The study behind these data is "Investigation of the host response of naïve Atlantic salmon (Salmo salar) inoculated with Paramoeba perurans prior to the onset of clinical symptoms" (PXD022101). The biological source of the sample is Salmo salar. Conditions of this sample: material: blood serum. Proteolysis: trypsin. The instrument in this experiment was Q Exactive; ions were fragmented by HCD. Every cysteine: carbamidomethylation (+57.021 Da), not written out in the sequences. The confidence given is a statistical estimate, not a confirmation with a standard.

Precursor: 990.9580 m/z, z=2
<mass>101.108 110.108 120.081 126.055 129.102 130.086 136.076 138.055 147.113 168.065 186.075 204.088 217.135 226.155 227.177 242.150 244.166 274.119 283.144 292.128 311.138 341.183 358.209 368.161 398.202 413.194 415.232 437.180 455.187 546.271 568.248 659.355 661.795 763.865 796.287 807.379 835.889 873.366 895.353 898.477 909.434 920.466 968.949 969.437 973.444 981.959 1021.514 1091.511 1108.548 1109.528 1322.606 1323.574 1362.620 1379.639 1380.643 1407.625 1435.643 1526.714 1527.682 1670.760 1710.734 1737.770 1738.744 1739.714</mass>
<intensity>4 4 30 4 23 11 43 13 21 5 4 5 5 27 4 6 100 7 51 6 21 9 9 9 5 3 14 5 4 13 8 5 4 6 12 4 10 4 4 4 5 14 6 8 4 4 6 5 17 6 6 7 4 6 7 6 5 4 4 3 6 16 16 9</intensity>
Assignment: YFGSFGDVSTPAAIMGNPK plus a sodium ion in place of a proton (+21.982 Da), site not determined (0.90)
Observed mass: 1979.901 Da
Ion assignments: imm(K) at 101.11, imm(F) at 120.08, y1-H2O at 129.10, y1-NH3 at 130.09, imm(Y) at 136.08, y1 at 147.11, y2-H2O at 226.16, y2 at 244.17, FGS-H2O internal at 274.12, a2 at 283.14, FGS internal at 292.13, b2 at 311.14, y3-NH3 at 341.18, y3 at 358.21, b3 at 368.16, y4-NH3 at 398.20, y4 at 415.23, b4-H2O at 437.18, b4 at 455.19, y5 at 546.27, y6 at 659.36, y15(2+) at 763.87, b7 at 796.29, y16(2+) at 807.38, y17(2+) at 835.89, b8 at 895.35, y9 at 898.48, y18(2+) at 909.43, parent-H2O(2+) at 981.96, y14-NH3 at 1362.62, y14 at 1379.64, y14 13C at 1380.64, b14 at 1435.64, y15 at 1526.71, y17 at 1670.76, b17 at 1737.77